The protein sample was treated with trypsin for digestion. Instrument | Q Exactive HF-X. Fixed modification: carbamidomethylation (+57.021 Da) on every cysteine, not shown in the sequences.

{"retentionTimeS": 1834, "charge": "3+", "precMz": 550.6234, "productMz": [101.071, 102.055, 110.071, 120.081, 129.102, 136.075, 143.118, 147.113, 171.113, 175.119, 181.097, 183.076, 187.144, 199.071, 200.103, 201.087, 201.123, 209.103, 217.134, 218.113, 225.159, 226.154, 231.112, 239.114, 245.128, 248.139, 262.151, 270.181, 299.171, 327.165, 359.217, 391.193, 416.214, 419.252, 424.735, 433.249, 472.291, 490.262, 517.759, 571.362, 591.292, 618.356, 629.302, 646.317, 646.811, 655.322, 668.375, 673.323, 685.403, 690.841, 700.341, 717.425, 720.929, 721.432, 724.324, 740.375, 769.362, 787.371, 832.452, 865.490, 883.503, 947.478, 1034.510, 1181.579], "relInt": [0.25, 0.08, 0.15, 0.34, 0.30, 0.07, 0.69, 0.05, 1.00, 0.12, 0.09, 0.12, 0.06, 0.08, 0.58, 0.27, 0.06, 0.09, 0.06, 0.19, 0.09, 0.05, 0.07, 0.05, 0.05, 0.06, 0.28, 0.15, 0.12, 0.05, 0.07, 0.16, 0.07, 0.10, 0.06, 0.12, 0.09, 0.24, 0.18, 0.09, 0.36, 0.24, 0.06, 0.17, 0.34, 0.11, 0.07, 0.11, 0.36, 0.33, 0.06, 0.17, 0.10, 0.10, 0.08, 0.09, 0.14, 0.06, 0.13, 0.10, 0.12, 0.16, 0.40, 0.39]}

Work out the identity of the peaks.
175.119 (y1) | 262.151 (y2) | 391.193 (y3) | 490.262 (y4) | 618.356 (y5) | 717.425 (y6) | 359.217 (y6²⁺) | 832.452 (y7) | 947.478 (y8) | 1034.510 (y9) | 517.759 (y9²⁺) | 1181.579 (y10) | 591.292 (y10²⁺) | 655.322 (y11²⁺) | 690.841 (y12²⁺) | 740.375 (y13²⁺) | 171.113 (b2) | 270.181 (b3) | 646.317 (y11-H2O²⁺) | 646.811 (y11-NH3²⁺) | 143.118 (a2) | 200.103 (internal-AQ) | 299.171 (internal-VAQ) | 101.071 (imm(Q)) | 102.055 (imm(E)) | 120.081 (imm(F))

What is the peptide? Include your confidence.
VAVAQFSDDVKVESR
Estimated confidence: 99%

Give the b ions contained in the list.
b2 and b3.

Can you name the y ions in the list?
y1, y2, y3, y4, y5, y6, y7, y8, y9, y10, y11, y12 and y13.

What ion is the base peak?
m/z 171.113 = b2; the first 2 residues (VA), charge 1+.